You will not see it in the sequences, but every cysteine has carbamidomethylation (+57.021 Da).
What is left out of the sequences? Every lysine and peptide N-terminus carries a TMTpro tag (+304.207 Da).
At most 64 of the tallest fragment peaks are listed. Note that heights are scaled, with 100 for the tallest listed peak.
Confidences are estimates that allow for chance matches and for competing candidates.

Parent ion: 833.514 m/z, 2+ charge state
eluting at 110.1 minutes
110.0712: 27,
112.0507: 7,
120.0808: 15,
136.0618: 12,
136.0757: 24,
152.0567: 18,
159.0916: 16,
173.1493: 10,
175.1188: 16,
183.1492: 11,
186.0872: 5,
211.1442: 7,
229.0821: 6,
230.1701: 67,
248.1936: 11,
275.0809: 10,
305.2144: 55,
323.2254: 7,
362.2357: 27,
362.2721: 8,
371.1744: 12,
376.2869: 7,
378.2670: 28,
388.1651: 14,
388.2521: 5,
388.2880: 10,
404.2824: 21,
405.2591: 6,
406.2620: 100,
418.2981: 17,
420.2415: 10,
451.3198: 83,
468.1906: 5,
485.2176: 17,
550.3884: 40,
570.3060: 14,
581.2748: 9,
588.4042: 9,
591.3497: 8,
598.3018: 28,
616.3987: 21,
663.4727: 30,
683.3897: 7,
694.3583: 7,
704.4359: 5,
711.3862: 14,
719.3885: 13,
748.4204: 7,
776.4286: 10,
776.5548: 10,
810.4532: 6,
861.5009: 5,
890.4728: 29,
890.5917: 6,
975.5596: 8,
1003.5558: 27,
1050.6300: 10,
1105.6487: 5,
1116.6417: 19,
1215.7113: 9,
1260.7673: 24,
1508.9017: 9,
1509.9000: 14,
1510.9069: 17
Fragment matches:
183.1492  internal PL-CO
211.1442  internal PL
275.0809  internal CN
305.2144  whole tag
371.1744  internal PLC
378.2670  a(1)
388.1651  internal LCN
406.2620  b(1)
451.3198  y(1)
485.2176  internal PLCN
550.3884  y(2)
588.4042  a(3)
598.3018  internal PLCNL
616.3987  b(3)
663.4727  y(3)
711.3862  internal PLCNLL
776.4286  b(4)
776.5548  y(4)
890.4728  b(5)
890.5917  y(5)
975.5596  a(6)
1003.5558  b(6)
1050.6300  y(6)
1116.6417  b(7)
1215.7113  b(8)
1260.7673  y(8)
Possible peptides:
- TPLCNLLVK - very high, 99%
Monoisotopic mass: 1665.0144 Da
Explained intensity: 57%
From protein: Protein C-mannosyl-transferase DPY19L1 (DPY19L1, Q2PZI1)
Position in protein: 644-652
Order not shown by the fragments: P2-L3

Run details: The sample originates from Homo sapiens. For digestion, trypsin was used. The peptide ions were fragmented by HCD; the mass spectrometer was Orbitrap Exploris 480.